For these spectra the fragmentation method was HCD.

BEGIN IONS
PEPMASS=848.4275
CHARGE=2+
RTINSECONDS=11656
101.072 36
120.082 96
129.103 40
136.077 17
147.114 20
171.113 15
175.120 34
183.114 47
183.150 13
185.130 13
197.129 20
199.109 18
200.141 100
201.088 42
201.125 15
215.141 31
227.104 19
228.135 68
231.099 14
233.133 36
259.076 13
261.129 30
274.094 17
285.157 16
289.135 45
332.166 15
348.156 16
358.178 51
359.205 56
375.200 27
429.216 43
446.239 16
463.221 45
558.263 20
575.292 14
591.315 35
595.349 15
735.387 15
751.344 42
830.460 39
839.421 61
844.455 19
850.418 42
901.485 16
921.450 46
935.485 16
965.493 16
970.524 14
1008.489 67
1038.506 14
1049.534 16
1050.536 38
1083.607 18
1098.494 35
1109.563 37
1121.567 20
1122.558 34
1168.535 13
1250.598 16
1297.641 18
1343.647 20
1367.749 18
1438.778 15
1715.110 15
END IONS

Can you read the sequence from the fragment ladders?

Precursor: m/z 848.4275; charge: 2+; neutral mass: 1694.840 Da.

Starting from water plus a proton (19.018), the y series reads from the C-terminus:
y 463.221: +444.203 = an unassigned stretch
y 591.315: +128.094 = K
y 751.344: +160.029 = C(+57.02)
y 850.418: +99.074 = V
y 921.450: +71.032 = A
y 1008.489: +87.039 = S
y 1121.567: +113.078 = L/I
y 1250.598: +129.031 = E
Last y ion to MH+: 445.25 = an unassigned stretch

b ions in order from the N-terminus, measured from a proton (1.007):
b2 228.135: +227.128 = possibly A + R, or L/I + N, or Q + V (order not shown)
b3 375.200: +147.065 = F
b4 446.239: +71.039 = A
b5 575.292: +129.053 = E

These steps get as far as <227.128>FAELSAVC(cam)K<444.203>, leaving the gaps open. Read L as L or I.

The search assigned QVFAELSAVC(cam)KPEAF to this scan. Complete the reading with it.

- QV: calculated 227.127, observed 227.128
- PEAF: calculated 444.201, observed 444.203
Peptide mass: 1694.834 Da (calculated).

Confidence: secure, 99%
Fragment assignments: a1 = 101.072, Imm-F = 120.082, AV internal = 171.113, LS-H2O internal = 183.114, PE-CO internal = 199.109, a2 = 200.141, AE internal = 201.088, LS internal = 201.125, PE internal = 227.104, b2 = 228.135, C(cam)K internal = 289.135, y3-H2O = 348.156, b3-NH3 = 358.178, b3 = 375.200, b4-NH3 = 429.216, b4 = 446.239, y4 = 463.221, b5-NH3 = 558.263, b5 = 575.292, y5 = 591.315, y6 = 751.344, prec-H2O++ = 839.421, y7 = 850.418, y8 = 921.450, y9 = 1008.489, y10 = 1121.567, y11 = 1250.598